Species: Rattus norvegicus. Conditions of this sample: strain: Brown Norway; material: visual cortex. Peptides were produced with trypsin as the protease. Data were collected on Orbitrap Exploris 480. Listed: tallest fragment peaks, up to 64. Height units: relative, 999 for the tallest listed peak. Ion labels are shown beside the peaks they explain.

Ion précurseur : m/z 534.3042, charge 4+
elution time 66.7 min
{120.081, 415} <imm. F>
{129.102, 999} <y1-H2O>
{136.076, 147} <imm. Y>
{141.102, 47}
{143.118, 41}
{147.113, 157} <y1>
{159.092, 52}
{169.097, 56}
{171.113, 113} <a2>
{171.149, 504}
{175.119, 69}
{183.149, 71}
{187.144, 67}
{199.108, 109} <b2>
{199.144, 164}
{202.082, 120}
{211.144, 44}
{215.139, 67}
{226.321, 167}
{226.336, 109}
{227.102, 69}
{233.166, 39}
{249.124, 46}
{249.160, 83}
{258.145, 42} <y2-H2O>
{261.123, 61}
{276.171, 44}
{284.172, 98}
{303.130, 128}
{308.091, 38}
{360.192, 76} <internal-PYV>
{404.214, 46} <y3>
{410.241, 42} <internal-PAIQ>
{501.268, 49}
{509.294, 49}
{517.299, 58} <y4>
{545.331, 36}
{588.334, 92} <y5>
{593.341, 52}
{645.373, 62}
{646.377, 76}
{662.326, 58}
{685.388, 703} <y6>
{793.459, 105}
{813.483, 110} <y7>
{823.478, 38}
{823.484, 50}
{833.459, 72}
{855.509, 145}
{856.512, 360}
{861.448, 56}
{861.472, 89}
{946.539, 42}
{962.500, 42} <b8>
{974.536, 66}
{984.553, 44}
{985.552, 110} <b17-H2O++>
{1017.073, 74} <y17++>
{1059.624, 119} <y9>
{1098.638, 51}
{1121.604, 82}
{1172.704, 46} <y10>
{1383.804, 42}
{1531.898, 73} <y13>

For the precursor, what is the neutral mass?
M = (m/z − 1.00728) × 4 = 2133.188 Da.

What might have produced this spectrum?
TPEFKPYVIFVKPAIQEK
Est. probability: 0.99
Apparently also in the isolation window: VVSNTIEPLTLFHK, 3+, precursor 533.30. Ions: b2 = 199.144, y2 = 284.172, b5 = 501.268, y5 = 645.373, y7 = 855.509, y8 = 984.553